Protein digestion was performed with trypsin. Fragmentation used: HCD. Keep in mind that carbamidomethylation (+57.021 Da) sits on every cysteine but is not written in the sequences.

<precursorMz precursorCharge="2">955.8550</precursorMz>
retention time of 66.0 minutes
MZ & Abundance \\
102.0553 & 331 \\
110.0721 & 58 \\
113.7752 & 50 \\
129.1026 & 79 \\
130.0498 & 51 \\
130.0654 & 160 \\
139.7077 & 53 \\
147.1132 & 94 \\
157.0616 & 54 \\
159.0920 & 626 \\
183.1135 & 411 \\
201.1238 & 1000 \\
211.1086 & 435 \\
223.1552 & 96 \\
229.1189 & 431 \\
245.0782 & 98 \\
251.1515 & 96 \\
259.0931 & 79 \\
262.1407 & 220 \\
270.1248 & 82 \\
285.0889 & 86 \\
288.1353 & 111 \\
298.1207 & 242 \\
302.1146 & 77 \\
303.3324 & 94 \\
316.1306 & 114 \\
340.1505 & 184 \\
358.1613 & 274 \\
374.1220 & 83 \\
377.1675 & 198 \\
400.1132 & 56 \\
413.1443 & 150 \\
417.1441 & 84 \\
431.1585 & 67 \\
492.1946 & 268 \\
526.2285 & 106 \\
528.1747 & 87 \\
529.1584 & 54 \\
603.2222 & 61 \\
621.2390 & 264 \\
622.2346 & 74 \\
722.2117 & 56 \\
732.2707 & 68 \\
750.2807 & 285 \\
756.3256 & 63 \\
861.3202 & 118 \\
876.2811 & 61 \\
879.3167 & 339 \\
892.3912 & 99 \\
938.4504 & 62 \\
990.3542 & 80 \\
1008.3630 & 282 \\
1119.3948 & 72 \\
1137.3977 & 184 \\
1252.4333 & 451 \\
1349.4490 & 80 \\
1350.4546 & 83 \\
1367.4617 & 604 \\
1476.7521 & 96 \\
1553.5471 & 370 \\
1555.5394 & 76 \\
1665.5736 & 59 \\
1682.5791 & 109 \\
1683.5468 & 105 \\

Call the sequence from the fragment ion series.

A precursor at m/z 955.8550 with charge 2+ means a neutral mass of 1909.695 Da.

y fragments, read from the C-terminus, starting with one water and one proton (19.018):
y1 147.1132: +128.0954 = K
y2 262.1407: +115.0275 = D
y3 377.1675: +115.0268 = D
y4 492.1946: +115.0271 = D
y5 621.2390: +129.0444 = E
y6 750.2807: +129.0417 = E
y7 879.3167: +129.0360 = E
y8 1008.3630: +129.0463 = E
y9 1137.3977: +129.0347 = E
y10 1252.4333: +115.0356 = D
y11 1367.4617: +115.0284 = D
y12 1553.5471: +186.0854 = W
y13 1682.5791: +129.0320 = E
Subtract the last y ion from the whole peptide (MH+): 228.12 = maybe D + L/I, or E + V; order not shown

b fragments, read from the N-terminus, starting with one proton (1.007):
b2 229.1189: +228.1116 = maybe D + L/I, or E + V, or M + P; order not shown
b3 358.1613: +129.0424 = E

That gives <228.1116>EWDDEEEEEDDDK; these steps do not settle the rest.

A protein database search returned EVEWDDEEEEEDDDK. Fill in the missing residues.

Gap 228.1116 -> EV (228.111)
Total: 1909.686 Da calculated, 1909.695 Da from the precursor.

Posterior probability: 0.99
Peak annotations: 147.1132 [y1]; 262.1407 [y2]; 377.1675 [y3]; 492.1946 [y4]; 621.2390 [y5]; 750.2807 [y6]; 879.3167 [y7]; 1008.3630 [y8]; 1137.3977 [y9]; 1252.4333 [y10]; 1367.4617 [y11]; 1553.5471 [y12]; 1682.5791 [y13]; 229.1189 [b2]; 358.1613 [b3]; 129.1026 [y1-H2O]; 603.2222 [y5-H2O]; 732.2707 [y6-H2O]; 861.3202 [y7-H2O]; 431.1585 [y7-H2O^2+]; 990.3542 [y8-H2O]; 1119.3948 [y9-H2O]; 1349.4490 [y11-H2O]; 1665.5736 [y13-NH3]; 211.1086 [b2-H2O]; 340.1505 [b3-H2O]; 526.2285 [b4-H2O]; 102.0553 [a1]; 201.1238 [a2]; 245.0782 [int. DE]; 259.0931 [int. EE]; 288.1353 [int. EW-CO]; 298.1207 [int. EW-H2O]; 302.1146 [int. WD]; 316.1306 [int. EW]; 374.1220 [int. DEE]; 417.1441 [int. WDD]; 159.0920 [W immonium]; 1350.4546 [y11-H2O isotope]